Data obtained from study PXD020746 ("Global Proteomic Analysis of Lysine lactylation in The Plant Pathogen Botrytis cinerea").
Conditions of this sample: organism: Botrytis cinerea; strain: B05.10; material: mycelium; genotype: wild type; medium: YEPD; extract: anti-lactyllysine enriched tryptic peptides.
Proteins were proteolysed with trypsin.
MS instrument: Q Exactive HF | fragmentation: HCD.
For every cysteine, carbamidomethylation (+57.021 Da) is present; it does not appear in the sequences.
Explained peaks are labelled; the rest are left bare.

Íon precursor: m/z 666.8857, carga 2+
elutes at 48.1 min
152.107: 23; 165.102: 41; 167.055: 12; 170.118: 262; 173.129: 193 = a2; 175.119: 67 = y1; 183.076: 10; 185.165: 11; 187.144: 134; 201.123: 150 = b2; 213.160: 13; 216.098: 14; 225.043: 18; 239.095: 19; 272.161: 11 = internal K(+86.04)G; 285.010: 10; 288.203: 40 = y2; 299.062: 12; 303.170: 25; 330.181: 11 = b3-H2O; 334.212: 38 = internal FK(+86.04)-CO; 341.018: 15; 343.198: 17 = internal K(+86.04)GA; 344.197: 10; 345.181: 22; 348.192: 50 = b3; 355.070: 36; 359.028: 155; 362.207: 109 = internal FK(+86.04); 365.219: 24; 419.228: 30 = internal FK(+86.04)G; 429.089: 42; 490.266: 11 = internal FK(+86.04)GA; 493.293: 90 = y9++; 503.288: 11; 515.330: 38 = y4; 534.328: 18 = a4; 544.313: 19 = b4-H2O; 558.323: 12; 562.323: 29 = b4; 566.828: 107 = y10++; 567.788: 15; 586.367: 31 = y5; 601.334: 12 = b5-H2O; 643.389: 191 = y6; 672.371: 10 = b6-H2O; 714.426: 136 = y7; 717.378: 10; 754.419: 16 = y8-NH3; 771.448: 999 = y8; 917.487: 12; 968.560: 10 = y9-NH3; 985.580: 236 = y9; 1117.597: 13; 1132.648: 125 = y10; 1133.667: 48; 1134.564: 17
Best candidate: SLFK(+86.04)GAGANILR
P(correct): 0.90
Next best: none
Modifications: hydroxyisobutyrylation on K4
Calculated monoisotopic mass: 1331.7561 Da
Mass error: +0.5 ppm
Intensity explained: 73%
Bond coverage: 9 of 11
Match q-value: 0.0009
Residues whose order the peaks leave open: S1-L2, N9-I10